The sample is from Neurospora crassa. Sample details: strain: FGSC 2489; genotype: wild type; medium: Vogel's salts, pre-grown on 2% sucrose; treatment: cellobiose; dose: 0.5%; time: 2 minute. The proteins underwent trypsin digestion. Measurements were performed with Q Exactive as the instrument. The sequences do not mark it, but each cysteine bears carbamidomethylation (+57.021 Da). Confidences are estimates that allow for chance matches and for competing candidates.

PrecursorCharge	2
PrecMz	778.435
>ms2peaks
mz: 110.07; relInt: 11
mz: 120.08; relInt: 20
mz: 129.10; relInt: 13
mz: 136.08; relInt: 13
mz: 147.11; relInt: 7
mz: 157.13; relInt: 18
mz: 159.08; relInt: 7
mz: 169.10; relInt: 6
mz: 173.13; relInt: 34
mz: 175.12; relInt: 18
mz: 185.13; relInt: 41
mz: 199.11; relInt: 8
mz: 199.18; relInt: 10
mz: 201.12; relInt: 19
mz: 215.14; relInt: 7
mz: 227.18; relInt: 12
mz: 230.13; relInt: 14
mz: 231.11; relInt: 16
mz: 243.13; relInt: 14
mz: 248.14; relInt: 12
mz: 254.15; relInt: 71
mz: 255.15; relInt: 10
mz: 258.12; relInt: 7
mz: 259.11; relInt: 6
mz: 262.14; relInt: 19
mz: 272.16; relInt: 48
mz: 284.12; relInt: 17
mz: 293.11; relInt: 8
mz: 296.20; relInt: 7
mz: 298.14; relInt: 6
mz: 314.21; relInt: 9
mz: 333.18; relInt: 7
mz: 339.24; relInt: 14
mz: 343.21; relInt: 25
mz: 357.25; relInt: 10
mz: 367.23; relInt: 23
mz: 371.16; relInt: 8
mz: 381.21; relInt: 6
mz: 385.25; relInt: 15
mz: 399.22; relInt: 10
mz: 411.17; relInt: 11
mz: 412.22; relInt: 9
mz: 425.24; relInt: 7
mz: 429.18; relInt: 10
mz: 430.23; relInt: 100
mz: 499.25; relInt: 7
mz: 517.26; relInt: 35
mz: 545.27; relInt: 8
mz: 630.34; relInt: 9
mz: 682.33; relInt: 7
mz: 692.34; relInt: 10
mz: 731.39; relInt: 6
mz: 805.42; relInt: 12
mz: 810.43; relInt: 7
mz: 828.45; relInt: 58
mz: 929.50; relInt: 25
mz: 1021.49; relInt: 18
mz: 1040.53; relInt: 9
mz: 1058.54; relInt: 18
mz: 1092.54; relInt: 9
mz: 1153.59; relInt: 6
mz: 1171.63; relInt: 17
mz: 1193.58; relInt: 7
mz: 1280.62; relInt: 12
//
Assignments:
147.11	y1
262.14	y2
333.18	y3
430.23	y4
517.26	y5
630.34	y6
828.45	y8
929.50	y9
1058.54	y10
1171.63	y11
185.13	b2
272.16	b3
385.25	b4
129.10	y1-H2O
412.22	y4-H2O
499.25	y5-H2O
1040.53	y10-H2O
254.15	b3-H2O
367.23	b4-H2O
157.13	a2
357.25	a4
159.08	int. AS
169.10	int. PA
173.13	int. SI-CO
199.11	int. TP
199.18	int. IL-CO
201.12	int. SI
215.14	int. TL
227.18	int. IL
243.13	int. LE
284.12	int. PAD
296.20	int. SIL-H2O
314.21	int. SIL
371.16	int. SPAD
399.22	int. PTLS
Assignment: LASILETPTLSPADK
Estimated probability: 99%
Modified residues: none | Explained intensity: 70% | Cleavages seen: 12 of 14 | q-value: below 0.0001 | Protein match: ATP synthase subunit 5, mitochondrial (atp-5, Q9P602) | Residues: 78-92 | Measured neutral mass: 1554.855 Da | Stretches of unproven order: L1-A2, P8-T9